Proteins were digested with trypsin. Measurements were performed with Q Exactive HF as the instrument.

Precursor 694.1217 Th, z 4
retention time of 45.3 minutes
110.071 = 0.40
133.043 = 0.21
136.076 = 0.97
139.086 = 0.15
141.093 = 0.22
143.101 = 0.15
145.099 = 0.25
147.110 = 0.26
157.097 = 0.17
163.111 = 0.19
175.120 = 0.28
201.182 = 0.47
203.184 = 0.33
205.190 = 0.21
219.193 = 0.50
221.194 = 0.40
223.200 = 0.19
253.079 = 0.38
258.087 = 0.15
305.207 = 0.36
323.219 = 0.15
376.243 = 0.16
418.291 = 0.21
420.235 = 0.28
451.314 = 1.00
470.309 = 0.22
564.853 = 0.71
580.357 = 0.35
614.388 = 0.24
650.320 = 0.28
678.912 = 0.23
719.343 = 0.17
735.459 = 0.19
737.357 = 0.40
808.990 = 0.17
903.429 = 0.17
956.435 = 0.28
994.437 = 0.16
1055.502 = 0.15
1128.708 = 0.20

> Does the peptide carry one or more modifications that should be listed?
Yes, namely an iTRAQ 8-plex tag on the N-terminus, carbamidomethylation on C6 and an iTRAQ 8-plex tag on K13.

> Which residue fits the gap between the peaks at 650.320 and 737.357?
Delta = 87.037; match: serine (S) (residue mass 87.032).

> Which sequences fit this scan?
[iTRAQ8plex]-DTESPC[Carbamidomethyl]YFLEVPK[iTRAQ8plex]EPVVR
Reliability: confident

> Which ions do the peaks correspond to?
- y1, 175.12
- y4, 470.31
- y7, 1128.71
- y7++, 564.85
- y8++, 614.39
- y9++, 678.91
- y10++, 735.46
- y11++, 808.99
- b1, 420.24
- b3, 650.32
- b4, 737.36
- b6, 994.44
- b4-H2O, 719.34
- Imm-C(cam), 133.04
- Imm-Y, 136.08

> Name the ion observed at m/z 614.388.
m/z 614.388 is due to y8++, that is, the last 8 residues (VPKEPVVR), charge 2+.

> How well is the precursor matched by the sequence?
Computed m/z 694.1227, giving -1.5 ppm error.

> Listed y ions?
y1, y4, y7, y8, y9, y10 and y11.

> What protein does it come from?
Uncharacterized protein (C7M84_000986, A0A423TV32), residues 135 to 152.